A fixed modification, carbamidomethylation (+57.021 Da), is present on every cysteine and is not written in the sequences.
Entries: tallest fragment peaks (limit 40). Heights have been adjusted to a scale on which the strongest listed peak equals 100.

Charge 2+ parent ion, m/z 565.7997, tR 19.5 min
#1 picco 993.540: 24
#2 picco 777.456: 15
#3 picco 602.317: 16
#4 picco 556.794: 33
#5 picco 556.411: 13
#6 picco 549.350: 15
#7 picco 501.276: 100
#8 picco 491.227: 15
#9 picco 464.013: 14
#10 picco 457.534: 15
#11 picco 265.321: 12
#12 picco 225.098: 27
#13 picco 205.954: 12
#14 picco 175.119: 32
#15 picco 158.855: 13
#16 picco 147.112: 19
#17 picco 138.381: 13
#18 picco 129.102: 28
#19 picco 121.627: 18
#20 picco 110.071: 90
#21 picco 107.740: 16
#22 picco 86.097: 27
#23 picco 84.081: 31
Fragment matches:
  175.119 y1
  549.350 y4
  777.456 y6
  993.540 y8
  225.098 b2
  556.794 prec-H2O^2+
  84.081 imm. K-NH3
  86.097 imm. L/I
  110.071 imm. H
Assignment: HSELDFVKR (almost certain, 98%)
Elemental formula: C50H79N15O15
Error: -2.8 ppm
Explained intensity: 49%
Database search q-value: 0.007
Source protein: Structural maintenance of chromosomes protein (ASPBRDRAFT_51403, A0A1L9UVQ4)
Protein positions: 764-772
Protein's organism: Aspergillus brasiliensis
Residues whose order the peaks leave open: L4-D5, F6-K8

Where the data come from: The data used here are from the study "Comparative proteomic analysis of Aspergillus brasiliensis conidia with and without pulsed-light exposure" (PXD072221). Biological source: Aspergillus brasiliensis CBS 101740. Experimental condition: strain: CBS 101740; material: conidia; treatment: untreated control; dose: 0 J/cm2. Digest: trypsin. The instrument in this experiment was Q Exactive HF.